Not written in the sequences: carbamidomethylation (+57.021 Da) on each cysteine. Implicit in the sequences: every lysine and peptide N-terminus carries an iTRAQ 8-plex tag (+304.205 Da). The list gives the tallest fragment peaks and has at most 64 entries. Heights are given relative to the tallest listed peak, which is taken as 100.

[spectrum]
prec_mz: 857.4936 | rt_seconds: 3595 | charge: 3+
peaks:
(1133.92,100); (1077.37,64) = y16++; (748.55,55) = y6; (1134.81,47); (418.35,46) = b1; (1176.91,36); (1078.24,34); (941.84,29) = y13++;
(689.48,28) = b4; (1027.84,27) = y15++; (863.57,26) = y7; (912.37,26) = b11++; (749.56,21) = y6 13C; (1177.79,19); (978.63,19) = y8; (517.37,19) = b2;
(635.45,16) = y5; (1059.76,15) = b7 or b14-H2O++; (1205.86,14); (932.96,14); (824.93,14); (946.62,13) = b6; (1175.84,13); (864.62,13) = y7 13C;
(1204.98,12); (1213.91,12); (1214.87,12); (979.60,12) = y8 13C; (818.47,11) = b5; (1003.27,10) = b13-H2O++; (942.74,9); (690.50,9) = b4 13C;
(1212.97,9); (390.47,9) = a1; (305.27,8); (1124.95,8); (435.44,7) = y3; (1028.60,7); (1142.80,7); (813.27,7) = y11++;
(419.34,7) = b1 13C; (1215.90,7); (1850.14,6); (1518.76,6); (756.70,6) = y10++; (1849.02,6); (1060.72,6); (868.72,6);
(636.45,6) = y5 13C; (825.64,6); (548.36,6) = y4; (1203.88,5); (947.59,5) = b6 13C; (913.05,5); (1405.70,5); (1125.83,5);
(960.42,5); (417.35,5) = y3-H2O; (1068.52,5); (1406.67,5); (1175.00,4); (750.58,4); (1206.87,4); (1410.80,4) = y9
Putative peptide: IVGDEQLTKDDISIFLR
Confidence in the match: confident
Calculated mass: 2569.4577 Da
Intensity explained: 53%
Bonds covered: 13 of 16
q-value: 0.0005
Protein match: Ataxin-10 (Atxn10, Q9ER24)
Measured neutral mass: 2569.459 Da
Order not fixed by the main ion series: G3-D4, F15-R17

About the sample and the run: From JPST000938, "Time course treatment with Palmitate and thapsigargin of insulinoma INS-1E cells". The sample originates from Rattus rattus. Conditions of this sample: material: INS-1E insulinoma cells; strain: INS-1E. The enzyme used for digestion was trypsin. Run on LTQ Orbitrap Velos, fragmented with CID. Fragment tolerance: 0.5 m/z.